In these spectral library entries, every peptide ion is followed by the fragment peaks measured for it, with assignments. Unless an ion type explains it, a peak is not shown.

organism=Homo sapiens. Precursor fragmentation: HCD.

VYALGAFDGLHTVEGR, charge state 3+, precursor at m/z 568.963
(101.07 0.10) <internal GA-CO>;
(102.06 0.04) <imm E>;
(110.07 0.16) <imm H>;
(120.08 0.54) <imm F>;
(129.07 0.03) <internal GA>;
(136.08 1.00) <imm Y>;
(143.12 0.11) <internal LG-CO>;
(157.13 0.72) <internal AL-CO>;
(158.09 0.04) <y1-NH3>;
(171.11 0.08) <internal LG>;
(173.13 0.33) <internal TV-CO>;
(175.12 0.17) <y1>;
(185.13 0.24) <internal AL>;
(201.12 0.16) <internal TV>;
(207.11 0.07) <internal YA-CO>;
(219.11 0.03) <internal AF>;
(232.14 0.21) <y2>;
(235.11 0.10) <internal YA>;
(235.14 0.72) <a2>;
(242.15 0.13) <internal ALG>;
(263.14 0.51) <b2>;
(313.19 0.03) <internal ALGA>;
(334.18 0.26) <b3>;
(340.68 0.03) <y6-H2O^2>;
(349.68 0.09) <y6^2>;
(361.18 0.08) <y3>;
(434.73 0.11) <y8^2>;
(460.25 0.11) <y4>;
(492.25 0.07) <y9^2>;
(556.78 0.03) <y10-H2O^2>;
(561.30 0.23) <y5>;
(565.78 0.12) <y10^2>;
(575.32 0.03) <b6>;
(601.30 0.07) <y11^2>;
(620.81 0.08) <y12-H2O^2>;
(629.81 0.40) <y12^2>;
(686.35 0.19) <y13^2>;
(698.36 0.35) <y6>;
(721.87 0.16) <y14^2>;
(803.40 0.03) <y15^2>;
(811.44 0.03) <y7>;
(837.41 0.08) <b8>;
(868.46 0.27) <y8>;
(983.49 0.18) <y9>;
(1130.55 0.09) <y10>;
(1258.60 0.09) <y12>
Conf.: confident, 99%

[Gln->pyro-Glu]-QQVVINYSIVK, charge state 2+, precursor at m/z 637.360
(129.10 0.05) <y1-H2O>;
(130.09 0.04) <y1-NH3>;
(136.08 0.16) <imm Y>;
(147.11 0.08) <y1>;
(171.15 0.11) <internal VV-CO>;
(173.13 0.02) <internal SI-CO>;
(185.17 0.06) <internal VI-CO>;
(199.14 0.04) <internal VV>;
(201.12 0.03) <internal SI>;
(212.10 0.08) <a2>;
(213.16 0.02) <internal VI>;
(222.09 0.01) <b2-H2O>;
(223.07 0.02) <b2-NH3>;
(228.13 0.06) <internal QV>;
(240.10 0.62) <b2>;
(246.18 0.11) <y2>;
(250.12 0.03) <internal NY-CO>;
(278.11 0.09) <internal NY>;
(300.19 0.01) <internal SIV>;
(311.17 0.38) <a3>;
(327.20 0.04) <internal QVV>;
(339.17 1.00) <b3>;
(346.18 0.04) <internal YSI-H2O>;
(347.14 0.13) <internal NYS-H2O>;
(359.27 0.06) <y3>;
(364.19 0.02) <internal YSI>;
(365.15 0.04) <internal NYS>;
(391.20 0.03) <internal INY>;
(410.24 0.19) <a4>;
(438.24 0.30) <b4>;
(446.30 0.14) <y4>;
(478.23 0.08) <internal INYS>;
(490.27 0.02) <internal VINY>;
(551.32 0.03) <b5>;
(609.36 0.14) <y5>;
(706.38 0.04) <y6-NH3>;
(723.40 0.59) <y6>;
(819.46 0.02) <y7-NH3>;
(828.43 0.03) <b7>;
(836.49 0.80) <y7>;
(935.56 0.28) <y8>;
(1034.63 0.06) <y9>
Conf.: probable, 90%

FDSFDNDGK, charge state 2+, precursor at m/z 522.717
(120.08 1.00) <imm F>;
(129.10 0.12) <y1-H2O>;
(130.09 0.04) <y1-NH3>;
(147.11 0.04) <y1>;
(204.13 0.10) <y2>;
(235.11 0.24) <a2>;
(263.10 0.20) <b2>;
(319.16 0.04) <y3>;
(433.20 0.03) <y4>;
(548.23 0.16) <y5>;
(695.30 0.06) <y6>;
(782.33 0.28) <y7>;
(897.35 0.16) <y8>
Conf.: confident, 99%

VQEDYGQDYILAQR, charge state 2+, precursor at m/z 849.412
(136.08 0.49) <imm Y>;
(175.12 0.54) <y1>;
(200.14 0.15) <a2>;
(211.11 0.44) <b2-NH3>;
(228.13 1.00) <b2>;
(244.09 0.61) <internal QD>;
(258.11 0.29) <internal QE>;
(303.18 0.38) <y2>;
(357.18 0.16) <b3>;
(374.21 0.61) <y3>;
(472.21 0.14) <b4>;
(487.30 0.79) <y4>;
(600.37 0.13) <y5>;
(692.30 0.12) <b6>;
(763.44 0.49) <y6>;
(878.47 0.46) <y7>;
(1006.54 0.17) <y8>;
(1063.55 1.00) <y9>;
(1226.61 0.64) <y10>;
(1341.64 0.61) <y11>;
(1470.70 0.72) <y12>
Conf.: confident, 99%